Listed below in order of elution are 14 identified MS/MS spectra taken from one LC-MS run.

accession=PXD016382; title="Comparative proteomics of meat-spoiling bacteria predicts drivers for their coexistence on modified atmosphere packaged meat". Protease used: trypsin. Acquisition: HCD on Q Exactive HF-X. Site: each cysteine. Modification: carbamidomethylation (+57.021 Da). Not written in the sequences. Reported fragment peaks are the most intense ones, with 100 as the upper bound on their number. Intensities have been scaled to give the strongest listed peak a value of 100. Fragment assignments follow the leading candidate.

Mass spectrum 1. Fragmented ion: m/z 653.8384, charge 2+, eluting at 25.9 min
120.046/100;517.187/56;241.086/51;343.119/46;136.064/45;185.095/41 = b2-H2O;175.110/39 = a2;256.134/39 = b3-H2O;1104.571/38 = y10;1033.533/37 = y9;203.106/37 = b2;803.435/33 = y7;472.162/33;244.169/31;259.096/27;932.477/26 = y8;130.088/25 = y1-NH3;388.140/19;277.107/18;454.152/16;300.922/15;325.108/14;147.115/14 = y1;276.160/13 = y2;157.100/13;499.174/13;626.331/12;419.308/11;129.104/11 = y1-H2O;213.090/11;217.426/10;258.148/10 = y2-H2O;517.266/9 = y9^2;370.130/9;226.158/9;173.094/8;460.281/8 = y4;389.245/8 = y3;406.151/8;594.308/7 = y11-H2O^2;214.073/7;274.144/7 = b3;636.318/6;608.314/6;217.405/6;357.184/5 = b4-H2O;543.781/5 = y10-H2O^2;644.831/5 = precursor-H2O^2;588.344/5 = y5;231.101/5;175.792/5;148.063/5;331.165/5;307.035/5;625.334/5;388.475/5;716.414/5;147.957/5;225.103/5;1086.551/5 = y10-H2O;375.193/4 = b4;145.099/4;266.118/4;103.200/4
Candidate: TTATESQQAIEK
Est. probability: 0.99
Formula: C53H91N15O23 | Monoisotopic mass: 1305.6412 Da | Precursor mass error: +16.1 ppm | Order taken from the database: S6-Q7

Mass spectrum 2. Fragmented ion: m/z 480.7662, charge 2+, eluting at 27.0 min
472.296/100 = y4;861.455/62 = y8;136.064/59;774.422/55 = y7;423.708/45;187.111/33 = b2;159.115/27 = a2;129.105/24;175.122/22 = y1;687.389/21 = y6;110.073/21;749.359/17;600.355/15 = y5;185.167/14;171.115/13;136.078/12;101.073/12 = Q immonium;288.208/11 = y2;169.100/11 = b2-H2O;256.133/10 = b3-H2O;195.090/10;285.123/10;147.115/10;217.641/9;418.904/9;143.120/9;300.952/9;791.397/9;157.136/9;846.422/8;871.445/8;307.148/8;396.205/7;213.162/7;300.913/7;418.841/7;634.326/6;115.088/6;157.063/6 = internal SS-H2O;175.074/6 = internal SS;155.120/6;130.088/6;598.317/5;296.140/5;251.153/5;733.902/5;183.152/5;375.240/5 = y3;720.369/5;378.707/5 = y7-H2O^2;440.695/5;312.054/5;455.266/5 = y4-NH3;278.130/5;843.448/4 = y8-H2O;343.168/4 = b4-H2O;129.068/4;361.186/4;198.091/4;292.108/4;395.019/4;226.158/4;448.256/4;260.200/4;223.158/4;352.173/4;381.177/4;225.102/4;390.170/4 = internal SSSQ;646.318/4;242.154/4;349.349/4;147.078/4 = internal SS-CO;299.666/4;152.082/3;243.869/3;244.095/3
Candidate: VSSSQPSLR
Est. probability: 0.99
Formula: C39H69N13O15 | Monoisotopic mass: 959.5036 Da | Precursor mass error: +14.8 ppm | Order taken from the database: none

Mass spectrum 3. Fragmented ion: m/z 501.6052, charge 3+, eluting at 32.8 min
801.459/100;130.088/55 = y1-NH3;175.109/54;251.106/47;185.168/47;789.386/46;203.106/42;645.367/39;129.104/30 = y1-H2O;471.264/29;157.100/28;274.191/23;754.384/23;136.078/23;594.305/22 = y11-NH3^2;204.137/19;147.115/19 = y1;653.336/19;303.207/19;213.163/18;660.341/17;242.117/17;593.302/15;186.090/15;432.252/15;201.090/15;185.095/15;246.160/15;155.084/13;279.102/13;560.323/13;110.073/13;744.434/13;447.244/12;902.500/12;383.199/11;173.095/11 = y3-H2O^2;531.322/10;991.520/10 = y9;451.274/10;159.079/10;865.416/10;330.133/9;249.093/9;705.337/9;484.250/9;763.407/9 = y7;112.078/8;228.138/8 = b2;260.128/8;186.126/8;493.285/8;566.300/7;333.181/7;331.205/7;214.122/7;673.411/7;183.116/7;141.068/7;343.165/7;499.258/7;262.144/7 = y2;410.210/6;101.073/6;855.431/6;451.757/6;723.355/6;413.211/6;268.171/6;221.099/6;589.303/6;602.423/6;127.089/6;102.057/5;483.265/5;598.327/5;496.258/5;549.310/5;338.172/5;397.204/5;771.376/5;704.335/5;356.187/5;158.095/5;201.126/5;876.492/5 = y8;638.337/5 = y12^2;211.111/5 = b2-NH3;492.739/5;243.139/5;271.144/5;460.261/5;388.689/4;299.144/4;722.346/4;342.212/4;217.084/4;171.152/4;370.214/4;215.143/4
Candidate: INANVDLSANKTDK
Est. probability: 0.90
Formula: C62H107N19O24 | Monoisotopic mass: 1501.7736 Da | Precursor mass error: +13.4 ppm | Order taken from the database: I1-N2, A3-V5, S8-T12

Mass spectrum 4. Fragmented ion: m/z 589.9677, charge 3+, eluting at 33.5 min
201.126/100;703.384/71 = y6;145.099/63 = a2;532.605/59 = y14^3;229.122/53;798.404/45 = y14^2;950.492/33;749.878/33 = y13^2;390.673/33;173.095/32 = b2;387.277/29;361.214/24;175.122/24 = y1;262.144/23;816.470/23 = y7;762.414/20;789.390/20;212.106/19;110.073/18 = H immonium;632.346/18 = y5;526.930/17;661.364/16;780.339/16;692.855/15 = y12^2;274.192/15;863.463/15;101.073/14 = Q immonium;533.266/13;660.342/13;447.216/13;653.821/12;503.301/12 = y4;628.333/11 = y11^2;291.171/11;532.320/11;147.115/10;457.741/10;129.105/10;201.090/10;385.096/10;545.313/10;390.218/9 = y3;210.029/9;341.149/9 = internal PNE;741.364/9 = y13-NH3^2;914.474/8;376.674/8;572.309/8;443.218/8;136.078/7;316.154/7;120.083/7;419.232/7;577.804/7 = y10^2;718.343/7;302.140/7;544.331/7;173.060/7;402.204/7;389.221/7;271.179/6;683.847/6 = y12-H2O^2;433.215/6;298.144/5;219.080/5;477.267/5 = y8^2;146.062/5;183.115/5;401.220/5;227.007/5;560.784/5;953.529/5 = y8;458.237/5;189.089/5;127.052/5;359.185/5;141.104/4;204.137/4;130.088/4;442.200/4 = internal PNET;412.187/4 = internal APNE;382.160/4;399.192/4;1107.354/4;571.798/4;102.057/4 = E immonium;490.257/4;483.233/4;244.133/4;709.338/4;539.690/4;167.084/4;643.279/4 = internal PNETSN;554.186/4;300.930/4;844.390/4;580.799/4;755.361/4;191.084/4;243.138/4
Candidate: TAPNETSNHIAELSQR
Est. probability: 0.99
Formula: C72H118N24O28 | Monoisotopic mass: 1766.8547 Da | Precursor mass error: +15.0 ppm | Order taken from the database: T1-A2, S7-N8, S14-Q15

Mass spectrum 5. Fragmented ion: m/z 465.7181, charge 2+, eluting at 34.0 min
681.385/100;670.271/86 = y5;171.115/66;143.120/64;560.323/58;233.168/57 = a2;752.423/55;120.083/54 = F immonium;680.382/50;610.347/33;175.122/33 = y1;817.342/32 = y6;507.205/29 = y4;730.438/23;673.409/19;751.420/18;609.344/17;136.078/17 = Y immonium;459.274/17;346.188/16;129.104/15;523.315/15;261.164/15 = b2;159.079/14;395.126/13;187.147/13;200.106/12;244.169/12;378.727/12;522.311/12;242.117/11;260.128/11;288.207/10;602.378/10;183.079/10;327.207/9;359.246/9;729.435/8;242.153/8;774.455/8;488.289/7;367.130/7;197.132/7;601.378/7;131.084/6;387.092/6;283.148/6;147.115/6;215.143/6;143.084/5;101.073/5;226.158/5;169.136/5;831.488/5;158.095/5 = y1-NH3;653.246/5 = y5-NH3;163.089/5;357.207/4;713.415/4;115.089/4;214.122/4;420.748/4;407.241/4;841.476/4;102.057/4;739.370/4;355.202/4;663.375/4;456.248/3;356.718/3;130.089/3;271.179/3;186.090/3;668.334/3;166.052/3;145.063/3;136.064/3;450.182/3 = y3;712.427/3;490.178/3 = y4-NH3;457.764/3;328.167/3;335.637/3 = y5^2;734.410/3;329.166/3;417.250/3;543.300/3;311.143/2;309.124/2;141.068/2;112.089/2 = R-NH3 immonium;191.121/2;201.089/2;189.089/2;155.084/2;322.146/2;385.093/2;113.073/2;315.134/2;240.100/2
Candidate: IFYGCDR
Est. probability: 0.98
Formula: C41H59N11O12S | Monoisotopic mass: 929.4065 Da | Precursor mass error: +16.2 ppm | Order taken from the database: C5-D6
Probably co-isolated: AQQLAEIR, charge 2, m/z 464.77; its peaks: b2 at 200.11 | y2 at 288.21 | b3 at 328.17 | y3 at 417.25 | y4 at 488.29 | y5 at 601.38 | y6 at 729.44

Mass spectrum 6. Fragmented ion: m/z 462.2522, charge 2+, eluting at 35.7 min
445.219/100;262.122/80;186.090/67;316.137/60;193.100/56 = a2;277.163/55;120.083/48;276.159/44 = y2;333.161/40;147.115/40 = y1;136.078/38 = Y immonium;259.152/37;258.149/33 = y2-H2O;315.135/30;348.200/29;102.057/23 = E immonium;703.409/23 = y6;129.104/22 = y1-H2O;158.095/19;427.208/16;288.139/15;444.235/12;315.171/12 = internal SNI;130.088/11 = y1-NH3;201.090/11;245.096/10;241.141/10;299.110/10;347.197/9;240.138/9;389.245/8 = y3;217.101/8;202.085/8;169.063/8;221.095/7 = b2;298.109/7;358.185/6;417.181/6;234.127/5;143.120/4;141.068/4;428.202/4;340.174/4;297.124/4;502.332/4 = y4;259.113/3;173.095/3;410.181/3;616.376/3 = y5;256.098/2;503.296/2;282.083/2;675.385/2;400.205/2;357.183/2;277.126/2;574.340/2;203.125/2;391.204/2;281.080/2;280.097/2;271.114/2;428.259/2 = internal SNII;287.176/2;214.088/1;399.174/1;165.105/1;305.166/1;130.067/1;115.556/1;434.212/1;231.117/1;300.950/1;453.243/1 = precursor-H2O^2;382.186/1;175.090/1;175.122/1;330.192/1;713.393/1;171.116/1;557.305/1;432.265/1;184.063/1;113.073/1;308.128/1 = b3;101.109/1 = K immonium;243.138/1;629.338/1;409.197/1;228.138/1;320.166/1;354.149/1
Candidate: GYSNIIEK
Est. probability: 0.99
Formula: C41H66N10O14 | Monoisotopic mass: 922.4760 Da | Precursor mass error: +15.0 ppm | Order taken from the database: G1-Y2

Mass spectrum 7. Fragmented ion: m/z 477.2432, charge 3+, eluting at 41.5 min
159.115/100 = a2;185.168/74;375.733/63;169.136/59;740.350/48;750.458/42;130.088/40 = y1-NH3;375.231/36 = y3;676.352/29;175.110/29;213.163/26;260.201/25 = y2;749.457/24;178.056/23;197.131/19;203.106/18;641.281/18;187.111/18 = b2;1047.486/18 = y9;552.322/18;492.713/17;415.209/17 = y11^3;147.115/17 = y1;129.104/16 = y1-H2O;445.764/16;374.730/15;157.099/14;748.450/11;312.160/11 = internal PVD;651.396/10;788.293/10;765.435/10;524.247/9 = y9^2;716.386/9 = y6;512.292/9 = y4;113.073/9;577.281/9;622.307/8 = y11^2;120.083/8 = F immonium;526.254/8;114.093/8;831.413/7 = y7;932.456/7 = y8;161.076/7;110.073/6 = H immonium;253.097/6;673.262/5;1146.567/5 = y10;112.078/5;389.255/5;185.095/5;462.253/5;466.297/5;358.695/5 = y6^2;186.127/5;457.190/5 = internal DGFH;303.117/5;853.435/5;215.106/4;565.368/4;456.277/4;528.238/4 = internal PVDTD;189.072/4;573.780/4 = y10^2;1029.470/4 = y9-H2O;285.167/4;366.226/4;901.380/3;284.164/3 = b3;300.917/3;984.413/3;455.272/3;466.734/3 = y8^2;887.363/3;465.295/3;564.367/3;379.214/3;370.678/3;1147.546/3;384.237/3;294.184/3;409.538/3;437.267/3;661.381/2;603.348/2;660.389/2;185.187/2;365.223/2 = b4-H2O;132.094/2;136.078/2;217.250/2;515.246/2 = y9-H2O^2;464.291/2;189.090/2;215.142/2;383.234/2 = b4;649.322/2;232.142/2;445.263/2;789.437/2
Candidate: SVPVDTDGFHDLK
Est. probability: 0.99
Formula: C63H96N16O22 | Monoisotopic mass: 1428.6885 Da | Precursor mass error: +13.5 ppm | Order taken from the database: S1-V2, G8-F9
Probably co-isolated: VIVDM[Oxidation]FGR, charge 2, m/z 476.76; its peaks: b2 at 213.16 | y2 at 232.14 | y3 at 379.21 | y4 at 526.25 | y5 at 641.28 | y6 at 740.35 | y7 at 853.44

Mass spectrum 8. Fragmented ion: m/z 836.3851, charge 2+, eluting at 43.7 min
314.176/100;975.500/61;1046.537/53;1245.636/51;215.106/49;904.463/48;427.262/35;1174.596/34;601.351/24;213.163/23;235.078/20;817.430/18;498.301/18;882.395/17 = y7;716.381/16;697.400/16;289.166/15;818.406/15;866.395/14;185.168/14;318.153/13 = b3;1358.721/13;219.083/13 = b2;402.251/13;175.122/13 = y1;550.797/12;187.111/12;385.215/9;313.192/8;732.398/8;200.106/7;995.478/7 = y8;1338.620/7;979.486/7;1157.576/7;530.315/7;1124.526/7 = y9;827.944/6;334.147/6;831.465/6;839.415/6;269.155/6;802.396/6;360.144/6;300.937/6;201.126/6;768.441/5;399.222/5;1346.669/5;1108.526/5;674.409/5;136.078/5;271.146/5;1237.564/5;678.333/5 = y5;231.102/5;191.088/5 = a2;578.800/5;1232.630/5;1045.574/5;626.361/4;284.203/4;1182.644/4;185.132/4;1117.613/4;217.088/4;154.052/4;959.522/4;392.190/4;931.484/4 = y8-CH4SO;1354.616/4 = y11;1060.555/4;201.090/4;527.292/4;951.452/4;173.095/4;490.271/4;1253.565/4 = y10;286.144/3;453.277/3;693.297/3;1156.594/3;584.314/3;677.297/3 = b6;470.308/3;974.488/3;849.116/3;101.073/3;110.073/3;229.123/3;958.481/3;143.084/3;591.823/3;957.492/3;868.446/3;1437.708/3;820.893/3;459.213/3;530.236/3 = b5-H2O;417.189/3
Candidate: SMVTEEIGM[Oxidation]NEM[Oxidation]IR
Est. probability: 0.85
Lower-ranked matches: other (confidence 0.15)
Formula: C66H114N18O26S3 | Monoisotopic mass: 1670.7314 Da | Precursor mass error: +14.5 ppm | Order taken from the database: S1-M2, G8-M9, N10-I13
Probably co-isolated: VLLNDGTQVELQNTK, charge 2, m/z 836.46; its peaks: b2 at 213.16 | y4 at 490.27 | y6 at 732.40 | y7 at 831.47 | y11 at 1232.63 | y12 at 1346.67

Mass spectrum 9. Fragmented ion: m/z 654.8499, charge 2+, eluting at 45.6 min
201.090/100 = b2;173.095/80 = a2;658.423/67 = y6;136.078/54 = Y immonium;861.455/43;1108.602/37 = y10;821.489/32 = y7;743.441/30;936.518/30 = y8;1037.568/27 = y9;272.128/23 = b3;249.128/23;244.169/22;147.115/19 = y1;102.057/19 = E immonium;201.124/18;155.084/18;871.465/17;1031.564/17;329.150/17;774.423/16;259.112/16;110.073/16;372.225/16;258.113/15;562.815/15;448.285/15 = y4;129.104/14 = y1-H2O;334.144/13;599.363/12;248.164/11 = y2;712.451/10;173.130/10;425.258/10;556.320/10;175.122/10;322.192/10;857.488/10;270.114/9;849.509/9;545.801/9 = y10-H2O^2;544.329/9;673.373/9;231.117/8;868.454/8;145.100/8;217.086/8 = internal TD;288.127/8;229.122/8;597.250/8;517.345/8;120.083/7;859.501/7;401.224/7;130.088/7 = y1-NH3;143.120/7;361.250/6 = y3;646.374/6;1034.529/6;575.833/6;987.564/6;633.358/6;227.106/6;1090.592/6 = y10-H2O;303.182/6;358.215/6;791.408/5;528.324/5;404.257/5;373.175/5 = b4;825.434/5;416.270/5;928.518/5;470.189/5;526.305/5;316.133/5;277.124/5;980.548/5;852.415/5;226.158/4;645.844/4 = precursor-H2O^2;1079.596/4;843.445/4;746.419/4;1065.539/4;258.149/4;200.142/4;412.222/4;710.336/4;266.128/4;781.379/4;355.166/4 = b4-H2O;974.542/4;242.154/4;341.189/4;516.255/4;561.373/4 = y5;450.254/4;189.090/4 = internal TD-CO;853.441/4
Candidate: AEATDYPLSLTK
Est. probability: 0.99
Formula: C58H93N13O21 | Monoisotopic mass: 1307.6609 Da | Precursor mass error: +18.6 ppm | Order taken from the database: A1-E2
Probably co-isolated: EFGLSTEQLQR, charge 2, m/z 654.34; its peaks: y1 at 175.12 | b2 at 277.12 | y2 at 303.18 | b3 at 334.14 | y3 at 416.27 | y4 at 544.33 | y5 at 673.37 | y6 at 774.42 | y7 at 861.46 | y8 at 974.54 | y9 at 1031.56

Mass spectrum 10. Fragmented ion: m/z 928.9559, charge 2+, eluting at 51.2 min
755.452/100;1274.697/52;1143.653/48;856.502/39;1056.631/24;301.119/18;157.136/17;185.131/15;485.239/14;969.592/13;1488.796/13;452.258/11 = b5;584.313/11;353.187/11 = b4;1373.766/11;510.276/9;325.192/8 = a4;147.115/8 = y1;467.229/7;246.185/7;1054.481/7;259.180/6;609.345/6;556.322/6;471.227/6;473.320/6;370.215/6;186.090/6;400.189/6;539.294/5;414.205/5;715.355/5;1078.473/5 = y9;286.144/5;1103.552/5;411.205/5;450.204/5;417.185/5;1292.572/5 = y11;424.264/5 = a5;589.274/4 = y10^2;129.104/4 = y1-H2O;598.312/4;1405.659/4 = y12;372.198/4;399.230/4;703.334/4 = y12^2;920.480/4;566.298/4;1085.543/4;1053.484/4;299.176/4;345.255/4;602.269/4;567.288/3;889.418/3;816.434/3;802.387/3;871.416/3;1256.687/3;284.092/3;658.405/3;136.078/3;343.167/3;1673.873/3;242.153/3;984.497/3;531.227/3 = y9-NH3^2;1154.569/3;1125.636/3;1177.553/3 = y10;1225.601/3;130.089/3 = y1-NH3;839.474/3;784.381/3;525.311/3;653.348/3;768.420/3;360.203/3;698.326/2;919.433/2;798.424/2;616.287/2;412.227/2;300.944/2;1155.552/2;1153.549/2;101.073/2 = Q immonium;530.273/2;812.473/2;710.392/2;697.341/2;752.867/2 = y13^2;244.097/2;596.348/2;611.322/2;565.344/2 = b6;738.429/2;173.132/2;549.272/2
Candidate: [Gln->pyro-Glu]-QGAIVIDVGMDRDENNK
Est. probability: 0.90
Formula: C76H125N23O29S | Monoisotopic mass: 1855.8734 Da | Precursor mass error: +12.8 ppm | Order taken from the database: Q1-I4, G9-N16
Probably co-isolated: AIGQDVMSSLTPGQQVVK, charge 2, m/z 929.51; its peaks: b2 at 185.13 | b3 at 242.15 | y2 at 246.19 | y3 at 345.26 | b4 at 370.22 | b5 at 485.24 | b6 at 584.31 | b7 at 715.36 | y7 at 755.45 | b8 at 802.39 | y8 at 856.50 | b9 at 889.42 | y9 at 969.59 | b11 at 1103.55 | y11 at 1143.65 | y12 at 1274.70 | y13 at 1373.77 | y14 at 1488.80 | y16 at 1673.87

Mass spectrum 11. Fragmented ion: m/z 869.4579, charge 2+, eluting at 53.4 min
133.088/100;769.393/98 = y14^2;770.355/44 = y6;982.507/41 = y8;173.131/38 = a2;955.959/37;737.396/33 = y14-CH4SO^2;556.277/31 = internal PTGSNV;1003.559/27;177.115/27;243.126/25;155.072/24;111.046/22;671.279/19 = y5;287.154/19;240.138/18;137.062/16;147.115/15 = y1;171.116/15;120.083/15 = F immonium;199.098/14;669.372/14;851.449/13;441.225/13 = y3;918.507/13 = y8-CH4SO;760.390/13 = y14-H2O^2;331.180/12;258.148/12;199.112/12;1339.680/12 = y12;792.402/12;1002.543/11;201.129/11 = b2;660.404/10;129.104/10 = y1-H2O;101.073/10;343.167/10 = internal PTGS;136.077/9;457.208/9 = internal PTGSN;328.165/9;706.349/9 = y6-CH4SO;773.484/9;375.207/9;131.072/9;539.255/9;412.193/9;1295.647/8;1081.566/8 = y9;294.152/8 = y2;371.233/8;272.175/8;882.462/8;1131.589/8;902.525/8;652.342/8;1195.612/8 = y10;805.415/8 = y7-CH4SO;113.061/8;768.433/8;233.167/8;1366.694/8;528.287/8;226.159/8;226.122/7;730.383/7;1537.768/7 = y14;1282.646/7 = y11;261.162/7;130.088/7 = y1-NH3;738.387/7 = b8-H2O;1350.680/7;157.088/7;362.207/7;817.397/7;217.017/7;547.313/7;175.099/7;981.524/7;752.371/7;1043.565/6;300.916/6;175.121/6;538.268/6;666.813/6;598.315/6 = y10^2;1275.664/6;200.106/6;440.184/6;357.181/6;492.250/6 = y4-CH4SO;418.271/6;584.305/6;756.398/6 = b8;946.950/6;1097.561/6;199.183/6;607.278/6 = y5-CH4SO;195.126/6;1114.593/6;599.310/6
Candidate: SLPTGSNVLVVDDFM[Oxidation]K
Est. probability: 0.99
Formula: C76H124N18O26S | Monoisotopic mass: 1736.8655 Da | Precursor mass error: +20.6 ppm | Order taken from the database: S1-L2, P3-T4, L9-V10

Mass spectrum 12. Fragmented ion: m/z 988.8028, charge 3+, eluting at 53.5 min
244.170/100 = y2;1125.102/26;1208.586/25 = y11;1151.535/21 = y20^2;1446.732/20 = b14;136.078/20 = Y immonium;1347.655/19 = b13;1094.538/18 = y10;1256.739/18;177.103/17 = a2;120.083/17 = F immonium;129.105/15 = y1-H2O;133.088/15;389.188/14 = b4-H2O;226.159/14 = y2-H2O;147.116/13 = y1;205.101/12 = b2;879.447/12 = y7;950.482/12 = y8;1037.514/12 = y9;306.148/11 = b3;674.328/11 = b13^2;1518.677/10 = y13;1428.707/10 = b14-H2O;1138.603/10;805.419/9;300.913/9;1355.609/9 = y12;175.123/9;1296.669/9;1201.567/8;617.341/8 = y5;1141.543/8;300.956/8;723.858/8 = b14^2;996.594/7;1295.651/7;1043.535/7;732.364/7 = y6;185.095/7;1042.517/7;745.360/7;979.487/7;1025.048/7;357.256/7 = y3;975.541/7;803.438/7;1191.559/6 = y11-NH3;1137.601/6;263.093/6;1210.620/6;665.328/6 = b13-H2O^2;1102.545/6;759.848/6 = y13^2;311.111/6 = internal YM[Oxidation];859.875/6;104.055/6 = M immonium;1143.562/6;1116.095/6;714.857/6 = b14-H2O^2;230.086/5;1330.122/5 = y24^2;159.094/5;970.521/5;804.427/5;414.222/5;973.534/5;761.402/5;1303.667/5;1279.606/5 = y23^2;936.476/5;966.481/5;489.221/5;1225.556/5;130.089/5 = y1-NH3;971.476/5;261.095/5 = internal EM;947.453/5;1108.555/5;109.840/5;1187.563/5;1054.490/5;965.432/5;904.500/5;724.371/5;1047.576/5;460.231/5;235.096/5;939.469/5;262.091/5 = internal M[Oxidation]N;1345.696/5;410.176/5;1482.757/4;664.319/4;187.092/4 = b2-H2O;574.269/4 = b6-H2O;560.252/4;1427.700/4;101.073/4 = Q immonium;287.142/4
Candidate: GFTTGQAYSHTPVVYM[Oxidation]NGSAFDEMIPK
Est. probability: 0.99
Formula: C132H194N32O42S2 | Monoisotopic mass: 2963.3470 Da | Precursor mass error: +13.3 ppm | Order taken from the database: G1-F2, G5-A7, Y8-V13, E23-M24

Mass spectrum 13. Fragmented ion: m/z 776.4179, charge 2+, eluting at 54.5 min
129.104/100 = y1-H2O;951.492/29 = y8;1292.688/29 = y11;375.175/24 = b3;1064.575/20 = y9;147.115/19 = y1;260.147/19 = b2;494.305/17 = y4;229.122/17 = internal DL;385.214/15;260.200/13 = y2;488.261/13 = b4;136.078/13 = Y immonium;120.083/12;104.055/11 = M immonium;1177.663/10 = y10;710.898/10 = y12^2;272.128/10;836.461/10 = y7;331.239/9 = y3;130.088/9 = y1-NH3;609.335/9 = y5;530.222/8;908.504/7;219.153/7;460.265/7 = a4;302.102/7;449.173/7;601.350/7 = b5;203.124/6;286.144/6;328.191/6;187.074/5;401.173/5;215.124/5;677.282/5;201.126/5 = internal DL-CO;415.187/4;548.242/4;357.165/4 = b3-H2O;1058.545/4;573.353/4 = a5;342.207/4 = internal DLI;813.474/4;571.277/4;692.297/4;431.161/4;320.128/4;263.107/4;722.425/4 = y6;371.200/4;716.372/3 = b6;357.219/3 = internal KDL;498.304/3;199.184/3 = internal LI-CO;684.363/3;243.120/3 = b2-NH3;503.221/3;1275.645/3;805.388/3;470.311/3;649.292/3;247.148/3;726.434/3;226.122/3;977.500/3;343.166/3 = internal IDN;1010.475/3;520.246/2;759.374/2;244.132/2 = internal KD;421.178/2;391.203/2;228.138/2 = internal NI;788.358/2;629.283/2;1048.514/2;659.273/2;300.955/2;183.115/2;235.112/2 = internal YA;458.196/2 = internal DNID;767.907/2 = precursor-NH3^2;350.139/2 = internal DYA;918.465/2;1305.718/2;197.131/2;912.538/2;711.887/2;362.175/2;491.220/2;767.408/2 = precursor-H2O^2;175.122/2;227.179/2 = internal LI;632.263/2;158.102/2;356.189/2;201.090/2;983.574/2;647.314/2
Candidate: MKDLIDNIDYALK
Est. probability: 0.99
Formula: C69H114N16O22S | Monoisotopic mass: 1550.8014 Da | Precursor mass error: +12.8 ppm | Order taken from the database: none

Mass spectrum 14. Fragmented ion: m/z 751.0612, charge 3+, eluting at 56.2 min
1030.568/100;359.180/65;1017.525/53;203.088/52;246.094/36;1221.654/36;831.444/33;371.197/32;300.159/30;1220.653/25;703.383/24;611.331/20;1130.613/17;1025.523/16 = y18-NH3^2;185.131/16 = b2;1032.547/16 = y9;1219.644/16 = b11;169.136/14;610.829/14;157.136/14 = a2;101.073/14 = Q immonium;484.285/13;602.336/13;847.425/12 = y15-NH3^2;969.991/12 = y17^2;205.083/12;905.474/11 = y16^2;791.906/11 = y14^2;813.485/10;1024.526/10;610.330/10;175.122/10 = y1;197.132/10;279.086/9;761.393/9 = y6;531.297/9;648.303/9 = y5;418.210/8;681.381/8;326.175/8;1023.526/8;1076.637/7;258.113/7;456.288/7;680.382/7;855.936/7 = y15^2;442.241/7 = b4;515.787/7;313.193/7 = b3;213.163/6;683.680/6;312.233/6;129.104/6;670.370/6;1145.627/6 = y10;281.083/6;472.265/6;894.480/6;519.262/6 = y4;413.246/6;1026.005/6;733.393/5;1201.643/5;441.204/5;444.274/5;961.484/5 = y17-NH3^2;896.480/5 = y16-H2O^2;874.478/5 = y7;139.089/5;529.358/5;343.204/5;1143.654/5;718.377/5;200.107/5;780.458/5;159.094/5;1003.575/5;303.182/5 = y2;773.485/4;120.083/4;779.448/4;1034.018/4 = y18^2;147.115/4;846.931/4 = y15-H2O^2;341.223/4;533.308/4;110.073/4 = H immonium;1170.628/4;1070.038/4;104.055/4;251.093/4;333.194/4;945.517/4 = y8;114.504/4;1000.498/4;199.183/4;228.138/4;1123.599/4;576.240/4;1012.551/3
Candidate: LAQEVQGNEHISALIESEQR
Est. probability: 0.99
Formula: C94H155N29O35 | Monoisotopic mass: 2250.1240 Da | Precursor mass error: +16.7 ppm | Order taken from the database: L1-A2, G7-H10, S17-E18